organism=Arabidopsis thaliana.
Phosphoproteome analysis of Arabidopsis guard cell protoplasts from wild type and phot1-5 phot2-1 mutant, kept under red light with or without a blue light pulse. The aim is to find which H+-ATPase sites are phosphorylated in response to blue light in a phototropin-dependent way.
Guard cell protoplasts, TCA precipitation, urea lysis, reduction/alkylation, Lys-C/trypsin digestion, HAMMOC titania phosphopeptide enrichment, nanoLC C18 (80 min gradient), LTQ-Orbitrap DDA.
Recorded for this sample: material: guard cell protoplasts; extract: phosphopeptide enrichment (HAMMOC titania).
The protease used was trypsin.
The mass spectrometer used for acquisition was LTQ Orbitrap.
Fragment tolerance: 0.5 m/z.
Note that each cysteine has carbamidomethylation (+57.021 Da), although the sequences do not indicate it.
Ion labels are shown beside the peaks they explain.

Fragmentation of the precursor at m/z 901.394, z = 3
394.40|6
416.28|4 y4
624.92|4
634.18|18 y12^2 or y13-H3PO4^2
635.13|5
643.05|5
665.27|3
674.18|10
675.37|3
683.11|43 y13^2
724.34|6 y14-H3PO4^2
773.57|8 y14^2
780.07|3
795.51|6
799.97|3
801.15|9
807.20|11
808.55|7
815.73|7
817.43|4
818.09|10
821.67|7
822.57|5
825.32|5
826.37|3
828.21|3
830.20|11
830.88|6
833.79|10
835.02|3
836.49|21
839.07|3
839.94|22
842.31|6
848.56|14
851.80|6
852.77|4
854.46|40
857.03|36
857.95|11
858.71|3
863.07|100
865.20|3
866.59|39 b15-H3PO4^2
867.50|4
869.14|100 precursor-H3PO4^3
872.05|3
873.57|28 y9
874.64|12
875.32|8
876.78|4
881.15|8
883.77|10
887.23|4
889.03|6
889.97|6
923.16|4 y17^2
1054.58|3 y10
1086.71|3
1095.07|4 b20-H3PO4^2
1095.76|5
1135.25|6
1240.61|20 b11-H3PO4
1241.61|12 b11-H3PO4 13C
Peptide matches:
- ADWSNRQPTTT[Phospho]PGRT[Phospho]PTSATPSGR (confidence 25%)
- ADWSNRQPTTT[Phospho]PGRTPTSAT[Phospho]PSGR (confidence 20%)
- ADWSNRQPTTT[Phospho]PGRTPTS[Phospho]ATPSGR (confidence 10%)
- ADWSNRQPTTT[Phospho]PGRTPT[Phospho]SATPSGR (confidence 10%)